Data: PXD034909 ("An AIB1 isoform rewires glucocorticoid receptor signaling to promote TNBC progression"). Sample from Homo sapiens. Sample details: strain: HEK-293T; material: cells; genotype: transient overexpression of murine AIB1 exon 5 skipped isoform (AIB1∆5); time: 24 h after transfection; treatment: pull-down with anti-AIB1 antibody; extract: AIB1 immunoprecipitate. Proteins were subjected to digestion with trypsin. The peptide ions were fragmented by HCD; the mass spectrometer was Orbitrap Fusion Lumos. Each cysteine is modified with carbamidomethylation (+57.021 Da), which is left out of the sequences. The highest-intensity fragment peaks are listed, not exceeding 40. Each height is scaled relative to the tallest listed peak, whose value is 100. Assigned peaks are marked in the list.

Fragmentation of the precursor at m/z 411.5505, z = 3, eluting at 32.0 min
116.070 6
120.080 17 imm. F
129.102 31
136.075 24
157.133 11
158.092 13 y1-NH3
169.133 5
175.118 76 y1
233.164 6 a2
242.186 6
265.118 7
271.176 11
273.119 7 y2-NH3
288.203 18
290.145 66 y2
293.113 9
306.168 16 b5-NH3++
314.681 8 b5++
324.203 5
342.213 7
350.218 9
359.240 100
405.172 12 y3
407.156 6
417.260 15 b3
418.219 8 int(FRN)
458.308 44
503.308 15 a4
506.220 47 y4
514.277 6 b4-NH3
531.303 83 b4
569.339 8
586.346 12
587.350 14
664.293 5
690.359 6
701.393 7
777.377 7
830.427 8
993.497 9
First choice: LFRNPVTN(+0.98)DR
Estimated confidence: 99%
Chemical formula: C53H85N17O17
Precursor mass error: -1.0 ppm
Matched intensity: 51%
Bond coverage: 7 of 9
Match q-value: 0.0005
Source protein: Nuclear receptor coactivator 3 (NCOA3, Q9Y6Q9)
Protein's organism: Homo sapiens
Observed mass: 1231.630 Da
Order not fixed by the main ion series: L1-R3